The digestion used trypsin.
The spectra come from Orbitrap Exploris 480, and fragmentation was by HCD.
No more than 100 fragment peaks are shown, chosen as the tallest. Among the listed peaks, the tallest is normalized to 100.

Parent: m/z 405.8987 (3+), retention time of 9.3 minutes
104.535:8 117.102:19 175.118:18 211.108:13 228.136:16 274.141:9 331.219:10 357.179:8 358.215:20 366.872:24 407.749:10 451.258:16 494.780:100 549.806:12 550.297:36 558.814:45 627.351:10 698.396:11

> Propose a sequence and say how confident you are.
VQSSVAAIERR
Assignment confidence: 0.99

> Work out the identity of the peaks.
y1: 175.118
b2-NH3: 211.108
b2: 228.136
int. SSV: 274.141
y2: 331.219
y6^2+: 358.215
y7^2+: 407.749
y8^2+: 451.258
y9^2+: 494.780
y10-H2O^2+: 549.806
y10-NH3^2+: 550.297
y10^2+: 558.814
y5-NH3: 627.351
y6-NH3: 698.396

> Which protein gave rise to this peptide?
V-type ATP synthase subunit E (CPZ25_003365, A0A4P9C4W3), residues 29 to 39.

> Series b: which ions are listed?
b2.